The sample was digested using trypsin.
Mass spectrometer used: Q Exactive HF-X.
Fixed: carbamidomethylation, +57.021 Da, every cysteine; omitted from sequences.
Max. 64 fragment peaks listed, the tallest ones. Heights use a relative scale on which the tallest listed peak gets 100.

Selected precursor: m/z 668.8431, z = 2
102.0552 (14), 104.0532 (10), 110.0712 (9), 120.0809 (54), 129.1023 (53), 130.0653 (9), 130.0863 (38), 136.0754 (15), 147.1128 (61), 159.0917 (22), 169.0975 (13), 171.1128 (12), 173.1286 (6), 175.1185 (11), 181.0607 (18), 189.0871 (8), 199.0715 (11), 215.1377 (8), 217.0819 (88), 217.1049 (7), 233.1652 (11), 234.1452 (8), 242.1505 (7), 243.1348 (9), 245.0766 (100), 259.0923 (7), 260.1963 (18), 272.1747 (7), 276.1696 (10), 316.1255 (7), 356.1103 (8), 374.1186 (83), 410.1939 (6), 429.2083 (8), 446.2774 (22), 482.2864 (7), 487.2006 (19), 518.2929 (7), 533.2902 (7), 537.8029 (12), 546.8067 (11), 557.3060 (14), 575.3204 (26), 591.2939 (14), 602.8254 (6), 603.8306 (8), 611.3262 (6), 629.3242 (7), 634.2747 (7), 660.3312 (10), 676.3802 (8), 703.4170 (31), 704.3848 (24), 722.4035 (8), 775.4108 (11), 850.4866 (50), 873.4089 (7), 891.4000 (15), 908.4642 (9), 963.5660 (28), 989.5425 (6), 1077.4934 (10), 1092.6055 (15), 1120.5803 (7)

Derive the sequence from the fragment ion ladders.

A neutral mass of 1335.672 Da follows from the precursor at m/z 668.8431 with charge 2+.

We read the y series from the C-terminus, starting from water plus a proton (19.018):
y1 147.1128: +128.0950 = K
y2 260.1963: +113.0835 = L/I
y3 446.2774: +186.0811 = W
y4 575.3204: +129.0430 = E
y5 703.4170: +128.0966 = K
y6 850.4866: +147.0696 = F
y7 963.5660: +113.0794 = L/I
y8 1092.6055: +129.0395 = E
What remains between the final y ion and the whole peptide (MH+)? 244.07 = a mass that would fit D + E, or M(+15.99) + P

Here is the b series, read from the N-terminus and starting from a proton (1.007):
b2 245.0766: +244.0693 = a mass that would fit D + E, or M(+15.99) + P
b3 374.1186: +129.0420 = E
b4 487.2006: +113.0820 = L/I
b5 634.2747: +147.0741 = F
b7 891.4000: +257.1253 = a mass that would fit A + W, or E + K
b8 1077.4934: +186.0934 = W
Difference between MH+ less water and the last b ion: 241.17 = a mass that would fit K + L/I

From these steps alone: [244.0693]ELFKEWLK. I and L are not distinguished.

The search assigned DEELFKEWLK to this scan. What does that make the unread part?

244.0693 = DE (calculated 244.070)
The whole peptide comes to 1335.671 Da, against 1335.672 measured.

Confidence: secure, 99%
Explained peaks: E immonium at 102.0552 | F immonium at 120.0809 | y1-H2O at 129.1023 | y1-NH3 at 130.0863 | y1 at 147.1128 | W immonium at 159.0917 | internal-EL-CO at 215.1377 | a2 at 217.0819 | internal-EL at 243.1348 | b2 at 245.0766 | internal-EE at 259.0923 | y2 at 260.1963 | internal-FK at 276.1696 | b3-H2O at 356.1103 | b3 at 374.1186 | y3 at 446.2774 | y7²⁺ at 482.2864 | b4 at 487.2006 | internal-ELFK at 518.2929 | y8-H2O²⁺ at 537.8029 | y8²⁺ at 546.8067 | y4-H2O at 557.3060 | y4 at 575.3204 | internal-FKEW at 591.2939 | y9-NH3²⁺ at 602.8254 | y9²⁺ at 611.3262 | b5 at 634.2747 | parent-NH3²⁺ at 660.3312 | y5 at 703.4170 | y6 at 850.4866 | b7-H2O at 873.4089 | b7 at 891.4000 | y7 at 963.5660 | b8 at 1077.4934 | y8 at 1092.6055